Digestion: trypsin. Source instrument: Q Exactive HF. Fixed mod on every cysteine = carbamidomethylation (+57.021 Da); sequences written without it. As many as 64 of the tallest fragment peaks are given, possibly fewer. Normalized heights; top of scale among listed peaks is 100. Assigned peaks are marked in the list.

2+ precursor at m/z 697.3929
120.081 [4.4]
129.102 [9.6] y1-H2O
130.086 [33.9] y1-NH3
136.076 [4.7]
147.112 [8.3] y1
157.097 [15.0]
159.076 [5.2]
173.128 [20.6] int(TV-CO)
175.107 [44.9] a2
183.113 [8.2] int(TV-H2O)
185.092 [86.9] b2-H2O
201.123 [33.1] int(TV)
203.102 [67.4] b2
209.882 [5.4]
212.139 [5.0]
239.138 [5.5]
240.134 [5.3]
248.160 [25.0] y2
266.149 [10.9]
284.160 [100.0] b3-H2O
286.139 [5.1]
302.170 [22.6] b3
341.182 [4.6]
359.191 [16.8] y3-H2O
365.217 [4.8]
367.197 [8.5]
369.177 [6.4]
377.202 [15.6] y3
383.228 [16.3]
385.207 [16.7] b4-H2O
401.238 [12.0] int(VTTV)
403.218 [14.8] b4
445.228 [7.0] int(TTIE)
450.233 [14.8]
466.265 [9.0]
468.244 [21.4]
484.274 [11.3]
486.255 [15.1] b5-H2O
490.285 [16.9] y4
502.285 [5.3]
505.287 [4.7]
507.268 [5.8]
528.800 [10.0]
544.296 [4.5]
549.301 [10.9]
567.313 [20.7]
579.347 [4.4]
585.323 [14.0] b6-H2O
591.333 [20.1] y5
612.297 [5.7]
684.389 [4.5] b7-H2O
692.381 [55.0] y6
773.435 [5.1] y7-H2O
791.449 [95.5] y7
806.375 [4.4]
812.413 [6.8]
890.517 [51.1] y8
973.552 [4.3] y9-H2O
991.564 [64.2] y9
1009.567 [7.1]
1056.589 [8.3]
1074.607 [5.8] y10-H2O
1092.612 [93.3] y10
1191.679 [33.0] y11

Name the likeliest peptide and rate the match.
TTVTTVVTTIETK
Posterior probability: 99%